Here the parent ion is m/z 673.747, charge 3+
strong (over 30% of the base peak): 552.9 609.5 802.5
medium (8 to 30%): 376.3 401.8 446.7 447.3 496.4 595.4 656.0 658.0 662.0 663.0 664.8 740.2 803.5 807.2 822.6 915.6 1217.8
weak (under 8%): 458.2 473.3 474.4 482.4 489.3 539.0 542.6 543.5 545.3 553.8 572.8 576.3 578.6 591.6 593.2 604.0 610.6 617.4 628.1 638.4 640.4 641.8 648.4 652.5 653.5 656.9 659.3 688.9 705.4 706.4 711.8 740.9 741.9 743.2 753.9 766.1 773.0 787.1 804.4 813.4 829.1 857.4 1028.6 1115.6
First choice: (tmt)-AILIHDVLLPEEAK(tmt)
Match confidence: very high, 99%
Modified residues: a TMT 6/10/11-plex tag on the N-terminus and a TMT 6/10/11-plex tag on K14; Elemental formula: C88[13C]8H161N19[15N]2O25; Backbone bonds with an ion: 9 of 13; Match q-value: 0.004; Organism: Homo sapiens; Neutral mass: 2018.219 Da; Order taken from the database: A1-I4, H5-D6
Fragment annotation: 376.3 [y1], 401.8 [y5²⁺], 446.7 [b6²⁺], 447.3 [y2], 458.2 [y6²⁺], 496.4 [b7²⁺], 552.9 [b8²⁺], 576.3 [y3], 609.5 [b9²⁺], 640.4 [b4], 658.0 [b10²⁺], 705.4 [y4], 787.1 [b12²⁺], 802.5 [y5], 822.6 [b13²⁺], 915.6 [y6], 1028.6 [y7], 1217.8 [b9]

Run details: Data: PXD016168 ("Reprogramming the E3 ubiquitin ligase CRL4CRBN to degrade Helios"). The sample originates from Homo sapiens. Sample conditions: run type: fraction series; strain: Jurkat; material: cells; health: T-cell acute lymphoblastic leukemia cell line; time: 4 hours; tmt channels: vehicle (DMSO) x3, ALV1 1 µM, ALV2 1 µM; fraction: 7. Proteins were cut into peptides with trypsin. The instrument was Orbitrap Fusion Lumos, and the fragmentation method was CID. Fragment masses are of low resolution, good to about 0.5 m/z.